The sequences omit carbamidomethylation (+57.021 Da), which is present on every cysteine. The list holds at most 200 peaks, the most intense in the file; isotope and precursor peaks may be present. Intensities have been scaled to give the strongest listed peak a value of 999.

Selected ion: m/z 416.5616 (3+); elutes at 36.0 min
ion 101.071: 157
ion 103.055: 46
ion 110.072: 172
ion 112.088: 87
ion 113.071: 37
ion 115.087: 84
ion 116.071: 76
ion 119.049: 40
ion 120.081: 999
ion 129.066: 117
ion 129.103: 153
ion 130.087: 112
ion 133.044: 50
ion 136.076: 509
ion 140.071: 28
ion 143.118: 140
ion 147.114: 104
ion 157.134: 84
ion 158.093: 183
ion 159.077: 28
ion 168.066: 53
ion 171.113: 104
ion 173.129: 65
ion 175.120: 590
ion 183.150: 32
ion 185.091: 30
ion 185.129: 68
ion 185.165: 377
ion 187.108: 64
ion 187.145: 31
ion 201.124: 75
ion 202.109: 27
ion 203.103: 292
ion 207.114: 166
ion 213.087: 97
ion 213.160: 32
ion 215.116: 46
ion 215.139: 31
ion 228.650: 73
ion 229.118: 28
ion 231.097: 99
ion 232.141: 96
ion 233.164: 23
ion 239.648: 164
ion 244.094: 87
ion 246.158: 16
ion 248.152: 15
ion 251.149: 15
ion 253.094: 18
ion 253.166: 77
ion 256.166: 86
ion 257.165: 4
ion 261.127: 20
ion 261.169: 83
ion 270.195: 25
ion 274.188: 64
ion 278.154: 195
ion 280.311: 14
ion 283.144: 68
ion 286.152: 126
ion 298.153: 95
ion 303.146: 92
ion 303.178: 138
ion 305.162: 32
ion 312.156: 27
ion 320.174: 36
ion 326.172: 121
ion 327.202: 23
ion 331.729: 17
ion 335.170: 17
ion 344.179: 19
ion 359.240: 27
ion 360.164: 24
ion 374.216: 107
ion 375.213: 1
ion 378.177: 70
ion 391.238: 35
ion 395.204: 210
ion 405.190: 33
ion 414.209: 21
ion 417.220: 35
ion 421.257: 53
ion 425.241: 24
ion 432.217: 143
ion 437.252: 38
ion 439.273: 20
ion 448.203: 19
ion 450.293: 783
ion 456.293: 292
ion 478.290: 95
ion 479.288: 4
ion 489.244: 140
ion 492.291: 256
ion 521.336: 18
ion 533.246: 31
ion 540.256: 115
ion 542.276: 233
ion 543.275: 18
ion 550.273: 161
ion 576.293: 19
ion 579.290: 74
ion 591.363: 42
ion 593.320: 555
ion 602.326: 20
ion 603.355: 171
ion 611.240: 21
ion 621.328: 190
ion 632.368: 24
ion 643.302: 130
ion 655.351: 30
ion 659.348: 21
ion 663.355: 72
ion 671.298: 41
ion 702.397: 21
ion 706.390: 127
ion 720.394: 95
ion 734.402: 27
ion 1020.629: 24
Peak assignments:
  175.120 y1 +R
  232.141 y2 +G
  395.204 y3 +Y
  542.276 y4 +F
  655.351 y5 +L
  270.195 b2 +LR
  478.290 b4 +AH
  239.648 b4^2+
  593.320 b5 +D
  706.390 b6 +L
  158.093 y1-NH3
  215.116 y2-NH3
  378.177 y3-NH3
  253.166 b2-NH3
  576.293 b5-NH3
  450.293 a4
  110.072 Imm-H
  112.088 Imm-R-NH3
  120.081 Imm-F
  136.076 Imm-Y
  543.275 y4 iso1
Leading candidate: LRAHDLFYGR
How sure: 0.99
Alternative assignments: nothing close
Theoretical neutral mass: 1246.6571 Da
Matched intensity: 42%
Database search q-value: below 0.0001

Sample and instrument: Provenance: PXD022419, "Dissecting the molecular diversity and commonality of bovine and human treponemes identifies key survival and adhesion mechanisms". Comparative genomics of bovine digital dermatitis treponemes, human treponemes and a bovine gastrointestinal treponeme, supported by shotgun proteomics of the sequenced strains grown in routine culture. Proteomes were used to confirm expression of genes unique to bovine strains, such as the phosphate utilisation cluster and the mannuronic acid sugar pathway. Experimental condition: material: cell pellet. Protease: trypsin. The instrument used was Q Exactive.